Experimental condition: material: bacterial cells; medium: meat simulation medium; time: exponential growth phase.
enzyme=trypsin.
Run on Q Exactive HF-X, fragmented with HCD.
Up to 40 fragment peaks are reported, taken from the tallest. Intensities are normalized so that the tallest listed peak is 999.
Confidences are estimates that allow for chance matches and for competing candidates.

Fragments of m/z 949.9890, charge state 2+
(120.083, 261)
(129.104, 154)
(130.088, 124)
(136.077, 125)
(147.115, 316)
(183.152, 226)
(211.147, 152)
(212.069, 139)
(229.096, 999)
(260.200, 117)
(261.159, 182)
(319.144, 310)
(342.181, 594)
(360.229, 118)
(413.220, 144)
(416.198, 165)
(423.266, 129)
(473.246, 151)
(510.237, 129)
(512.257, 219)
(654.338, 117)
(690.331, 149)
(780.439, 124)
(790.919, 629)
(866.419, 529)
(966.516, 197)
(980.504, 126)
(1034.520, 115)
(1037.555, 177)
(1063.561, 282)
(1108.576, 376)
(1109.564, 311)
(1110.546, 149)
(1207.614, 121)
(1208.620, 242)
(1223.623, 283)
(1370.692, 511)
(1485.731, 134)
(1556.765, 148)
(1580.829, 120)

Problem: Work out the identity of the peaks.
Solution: {"120.083": "F immonium", "129.104": "y1-H2O", "130.088": "y1-NH3", "136.077": "Y immonium", "147.115": "y1", "183.152": "internal-PI-CO", "211.147": "internal-PI", "260.200": "y2", "319.144": "b3", "416.198": "b4", "423.266": "y3", "473.246": "internal-PIFD", "512.257": "b5-NH3", "780.439": "y6", "790.919": "y13^2", "966.516": "y7", "1037.555": "y8", "1223.623": "y10", "1370.692": "y11", "1580.829": "y13"}

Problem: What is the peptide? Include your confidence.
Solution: FGNPIFDAAWNKDYIK
Conf.: confident

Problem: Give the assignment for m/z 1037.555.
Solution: Assignment for m/z 1037.555: y8, i.e. the last 8 residues (AWNKDYIK), charge 1+.

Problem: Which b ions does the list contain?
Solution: b3 and b4.